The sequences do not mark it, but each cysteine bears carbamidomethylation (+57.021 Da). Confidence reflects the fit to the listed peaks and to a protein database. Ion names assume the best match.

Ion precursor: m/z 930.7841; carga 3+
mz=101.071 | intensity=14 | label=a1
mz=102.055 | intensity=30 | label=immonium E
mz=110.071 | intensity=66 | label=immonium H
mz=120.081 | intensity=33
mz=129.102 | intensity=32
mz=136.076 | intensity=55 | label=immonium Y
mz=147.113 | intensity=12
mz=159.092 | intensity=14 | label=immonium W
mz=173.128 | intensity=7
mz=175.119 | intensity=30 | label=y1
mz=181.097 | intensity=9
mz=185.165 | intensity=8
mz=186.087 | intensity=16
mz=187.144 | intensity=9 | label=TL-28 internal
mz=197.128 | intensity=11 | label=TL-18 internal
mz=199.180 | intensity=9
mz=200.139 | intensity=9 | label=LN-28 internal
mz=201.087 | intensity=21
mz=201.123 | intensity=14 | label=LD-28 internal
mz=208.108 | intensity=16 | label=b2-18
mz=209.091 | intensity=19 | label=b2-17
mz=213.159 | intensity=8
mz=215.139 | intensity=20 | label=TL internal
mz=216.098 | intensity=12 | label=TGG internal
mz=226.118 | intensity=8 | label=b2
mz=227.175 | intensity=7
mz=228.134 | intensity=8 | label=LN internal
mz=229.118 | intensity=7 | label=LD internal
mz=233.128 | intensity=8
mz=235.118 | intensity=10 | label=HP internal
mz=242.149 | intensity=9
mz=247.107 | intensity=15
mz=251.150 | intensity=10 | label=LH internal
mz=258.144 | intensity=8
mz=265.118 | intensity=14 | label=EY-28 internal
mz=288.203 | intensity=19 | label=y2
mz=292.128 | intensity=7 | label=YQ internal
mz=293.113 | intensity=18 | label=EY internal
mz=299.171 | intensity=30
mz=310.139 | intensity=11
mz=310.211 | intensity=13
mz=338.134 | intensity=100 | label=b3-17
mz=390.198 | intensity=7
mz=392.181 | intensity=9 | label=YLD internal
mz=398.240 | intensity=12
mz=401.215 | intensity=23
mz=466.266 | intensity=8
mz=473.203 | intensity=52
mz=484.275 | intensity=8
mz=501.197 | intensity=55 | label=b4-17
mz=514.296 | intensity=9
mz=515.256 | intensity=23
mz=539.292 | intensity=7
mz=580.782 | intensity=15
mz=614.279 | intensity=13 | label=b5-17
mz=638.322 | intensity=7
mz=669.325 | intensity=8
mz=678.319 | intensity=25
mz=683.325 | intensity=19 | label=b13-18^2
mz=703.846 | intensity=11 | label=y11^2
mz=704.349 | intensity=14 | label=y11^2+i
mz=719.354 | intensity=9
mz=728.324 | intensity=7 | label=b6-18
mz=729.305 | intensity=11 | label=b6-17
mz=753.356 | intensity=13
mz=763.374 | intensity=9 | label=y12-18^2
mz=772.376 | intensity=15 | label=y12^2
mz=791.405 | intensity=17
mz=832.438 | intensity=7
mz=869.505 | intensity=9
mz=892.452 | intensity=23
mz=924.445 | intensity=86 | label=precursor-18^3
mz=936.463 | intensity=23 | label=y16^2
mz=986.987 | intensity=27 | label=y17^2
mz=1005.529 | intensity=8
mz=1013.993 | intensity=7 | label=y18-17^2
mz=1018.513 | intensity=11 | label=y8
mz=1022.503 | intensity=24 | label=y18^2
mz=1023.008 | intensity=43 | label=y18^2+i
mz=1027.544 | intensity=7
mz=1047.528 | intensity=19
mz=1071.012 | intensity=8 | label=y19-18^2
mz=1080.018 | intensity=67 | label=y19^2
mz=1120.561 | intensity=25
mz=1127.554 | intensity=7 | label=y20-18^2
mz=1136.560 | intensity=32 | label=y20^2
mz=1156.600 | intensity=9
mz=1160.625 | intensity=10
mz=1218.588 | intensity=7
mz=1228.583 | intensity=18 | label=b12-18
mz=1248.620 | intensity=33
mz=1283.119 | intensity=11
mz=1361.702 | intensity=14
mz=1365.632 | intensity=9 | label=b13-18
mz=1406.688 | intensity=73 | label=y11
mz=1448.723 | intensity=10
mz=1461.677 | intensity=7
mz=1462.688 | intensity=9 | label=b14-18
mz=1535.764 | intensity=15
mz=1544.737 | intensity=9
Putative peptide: QPEYLDATGGTLHPYQMEGLNWLR via the M+1 peak
Posterior probability: 90%
PTMs: none
Chemical formula: C125H185N33O38S
Calculated mass: 2788.3279 Da
Intensity explained: 61%
Source protein: Chromodomain-helicase-DNA-binding protein 4 (CHD4, Q14839)
Neutral mass: 2789.330 Da (M+1 peak)
Order taken from the database: Q1-P2, E3-Y4, G9-L12, P14-Q16, M17-W22

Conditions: Sample organism: Homo sapiens. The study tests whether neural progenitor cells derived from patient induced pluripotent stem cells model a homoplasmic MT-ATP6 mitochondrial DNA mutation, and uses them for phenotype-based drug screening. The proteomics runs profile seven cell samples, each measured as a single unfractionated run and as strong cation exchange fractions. Recorded for this sample: method: strong cation exchange fractionation; extract: strong cation exchange peptide fraction; fraction: SCX fraction X. The peptides result from digestion with trypsin. Fragmentation by HCD.